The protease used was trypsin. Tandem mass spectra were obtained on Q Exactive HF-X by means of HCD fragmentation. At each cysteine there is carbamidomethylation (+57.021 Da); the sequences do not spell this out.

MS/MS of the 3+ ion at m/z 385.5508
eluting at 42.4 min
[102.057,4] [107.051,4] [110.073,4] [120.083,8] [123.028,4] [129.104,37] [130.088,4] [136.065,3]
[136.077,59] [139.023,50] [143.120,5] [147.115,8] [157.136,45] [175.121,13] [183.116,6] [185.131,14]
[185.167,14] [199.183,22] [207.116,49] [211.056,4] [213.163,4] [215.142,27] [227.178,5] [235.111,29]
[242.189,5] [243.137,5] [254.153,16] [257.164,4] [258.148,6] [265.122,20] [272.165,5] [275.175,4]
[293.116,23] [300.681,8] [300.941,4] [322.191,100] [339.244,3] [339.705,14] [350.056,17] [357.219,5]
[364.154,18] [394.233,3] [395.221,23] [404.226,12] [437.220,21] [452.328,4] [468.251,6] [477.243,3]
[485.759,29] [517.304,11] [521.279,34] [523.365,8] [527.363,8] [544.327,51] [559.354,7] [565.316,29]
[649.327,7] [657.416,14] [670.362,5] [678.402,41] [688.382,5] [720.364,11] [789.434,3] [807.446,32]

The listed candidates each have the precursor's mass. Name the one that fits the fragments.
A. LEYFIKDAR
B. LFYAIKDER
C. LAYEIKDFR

Pick C, LAYEIKDFR.

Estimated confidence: high
Peak assignments: 102.057 [immonium E] | 120.083 [immonium F] | 136.077 [immonium Y] | 157.136 [a2] | 175.121 [y1] | 185.131 [b2] | 207.116 [int AY-CO] | 215.142 [int EI-CO] | 235.111 [int AY] | 242.189 [int IK] | 243.137 [int EI] | 265.122 [int YE-CO] | 293.116 [int YE] | 322.191 [y2] | 339.705 [y5 2+] | 357.219 [int IKD] | 364.154 [int AYE] | 395.221 [y6-H2O 2+] | 404.226 [y6 2+] | 437.220 [y3] | 477.243 [b4] | 485.759 [y7 2+] | 521.279 [y8 2+] | 565.316 [y4] | 678.402 [y5] | 789.434 [y6-H2O] | 807.446 [y6]